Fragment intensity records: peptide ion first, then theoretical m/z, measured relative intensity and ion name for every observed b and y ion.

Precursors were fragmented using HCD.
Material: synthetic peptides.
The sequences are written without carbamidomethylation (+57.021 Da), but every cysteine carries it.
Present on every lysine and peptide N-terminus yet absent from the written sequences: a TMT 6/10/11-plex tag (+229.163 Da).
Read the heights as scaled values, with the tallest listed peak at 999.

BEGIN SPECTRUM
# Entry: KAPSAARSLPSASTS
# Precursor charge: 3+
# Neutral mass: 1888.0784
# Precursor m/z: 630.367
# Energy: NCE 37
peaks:
106.05 = 159 y1
207.10 = 623 y2
294.13 = 58 y3
294.22 = 347 b1++
329.74 = 536 b2++
421.78 = 116 b4++
457.30 = 116 b5++
492.82 = 116 b6++
549.25 = 174 y6
570.87 = 217 b7++
587.43 = 203 b1
614.38 = 261 b8++
658.47 = 116 b2
670.92 = 434 b9++
762.97 = 927 b11++
798.49 = 898 b12++
842.00 = 999 b13++
892.53 = 116 b14++
1134.57 = 58 y12
1231.63 = 290 y13
1302.66 = 159 y14
END SPECTRUM

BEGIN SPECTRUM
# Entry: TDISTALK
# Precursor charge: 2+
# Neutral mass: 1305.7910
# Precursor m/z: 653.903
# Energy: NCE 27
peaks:
331.22 = 180 b1
376.28 = 420 y1
446.24 = 999 b2
489.36 = 190 y2
559.33 = 350 b3
560.40 = 140 y3
646.36 = 200 b4
661.44 = 190 y4
747.41 = 120 b5
748.48 = 450 y5
818.45 = 190 b6
861.56 = 579 y6
931.53 = 180 b7
976.59 = 160 y7
END SPECTRUM

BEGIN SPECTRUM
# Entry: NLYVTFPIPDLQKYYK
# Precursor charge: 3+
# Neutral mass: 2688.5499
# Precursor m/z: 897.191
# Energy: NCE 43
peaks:
344.21 = 999 b1
376.28 = 340 y1
457.30 = 929 b2
530.33 = 40 y4++
539.34 = 220 y2
594.36 = 30 y5++
620.36 = 889 b3
650.91 = 140 y6++
702.40 = 200 y3
719.43 = 460 b4
756.94 = 170 y8++
813.49 = 10 y9++
820.48 = 390 b5
862.01 = 20 y10++
967.55 = 100 b6
1059.66 = 70 y4
1177.68 = 10 b8
1187.72 = 20 y5
1300.80 = 40 y6
1512.88 = 70 y8
END SPECTRUM

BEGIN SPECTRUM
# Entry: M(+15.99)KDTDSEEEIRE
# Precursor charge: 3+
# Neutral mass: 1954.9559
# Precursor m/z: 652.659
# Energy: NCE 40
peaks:
148.06 = 60 y1
304.16 = 90 y2
367.74 = 20 b2++
377.21 = 20 b1
417.25 = 999 y3
425.25 = 110 b3++
475.77 = 10 b4++
533.29 = 120 b5++
546.29 = 200 y4
576.80 = 30 b6++
641.32 = 80 b7++
675.33 = 170 y5
705.84 = 90 b8++
770.37 = 90 b9++
790.39 = 190 y11++
891.41 = 410 y7
1006.43 = 100 y8
1107.48 = 180 y9
1222.51 = 30 y10
END SPECTRUM

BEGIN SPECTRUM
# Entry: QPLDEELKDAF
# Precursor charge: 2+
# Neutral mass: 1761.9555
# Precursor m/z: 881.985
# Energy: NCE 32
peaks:
166.09 = 10 y1
358.23 = 999 b1
455.28 = 20 b2
568.37 = 60 b3
683.39 = 340 b4
703.37 = 80 y10++
706.41 = 190 b8++
709.41 = 120 y4
763.93 = 889 b9++
812.44 = 60 b5
822.49 = 140 y5
941.48 = 120 b6
951.53 = 90 y6
1054.56 = 120 b7
1080.58 = 270 y7
1195.60 = 110 y8
1308.69 = 100 y9
1405.74 = 949 y10
END SPECTRUM

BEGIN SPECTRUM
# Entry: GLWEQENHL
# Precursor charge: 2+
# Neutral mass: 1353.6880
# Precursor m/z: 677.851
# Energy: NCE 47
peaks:
269.16 = 270 y2
287.19 = 599 b1
383.20 = 40 y3
400.28 = 999 b2
512.25 = 10 y4
586.36 = 639 b3
715.40 = 579 b4
843.46 = 220 b5
972.50 = 70 b6
1086.54 = 20 b7
END SPECTRUM

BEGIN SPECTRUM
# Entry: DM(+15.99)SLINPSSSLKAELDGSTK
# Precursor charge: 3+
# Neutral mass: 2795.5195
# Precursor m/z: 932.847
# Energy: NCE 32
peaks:
345.20 = 166 b1
376.28 = 166 y1
621.38 = 999 y4
736.40 = 166 y5
805.43 = 166 b5
849.49 = 166 y6
874.49 = 333 b12++
919.48 = 333 b6
939.53 = 500 y14++
974.53 = 166 b14++
996.55 = 333 y15++
1049.57 = 166 y8
1088.58 = 333 b16++
END SPECTRUM

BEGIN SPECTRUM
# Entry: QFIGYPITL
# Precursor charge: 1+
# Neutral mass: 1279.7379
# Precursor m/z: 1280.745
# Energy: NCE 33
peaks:
233.15 = 30 y2
358.23 = 430 b1
443.29 = 100 y4
505.30 = 679 b2
606.35 = 20 y5
618.38 = 529 b3
675.40 = 999 b4
838.47 = 899 b5
935.52 = 60 b6
1048.60 = 110 b7
1149.65 = 50 b8
END SPECTRUM

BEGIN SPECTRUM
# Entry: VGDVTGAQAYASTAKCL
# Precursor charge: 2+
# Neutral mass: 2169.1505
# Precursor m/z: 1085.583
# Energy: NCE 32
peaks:
329.24 = 282 b1
386.26 = 77 b2
501.29 = 999 b3
600.36 = 256 b4
649.39 = 205 y3
701.40 = 179 b5
720.43 = 154 y4
758.42 = 128 b6
821.48 = 102 y5
829.46 = 154 b7
908.51 = 179 y6
940.02 = 230 b15++
957.52 = 179 b8
979.54 = 179 y7
1020.04 = 102 b16++
1028.56 = 154 b9
1142.61 = 128 y8
1191.62 = 102 b10
1213.64 = 128 y9
1262.66 = 77 b11
1341.70 = 77 y10
1349.69 = 26 b12
1469.76 = 51 y12
1570.81 = 77 y13
1669.88 = 77 y14
END SPECTRUM

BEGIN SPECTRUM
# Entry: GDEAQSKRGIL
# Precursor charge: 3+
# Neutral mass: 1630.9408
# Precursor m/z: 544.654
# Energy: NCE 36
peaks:
132.10 = 120 y1
245.19 = 40 y2
287.19 = 60 b1
402.22 = 809 b2
408.29 = 60 y5++
451.80 = 50 y6++
458.31 = 50 y4
531.26 = 809 b3
551.35 = 799 y8++
587.83 = 340 b7++
602.30 = 430 b4
615.87 = 999 y9++
673.39 = 120 y10++
902.60 = 30 y6
END SPECTRUM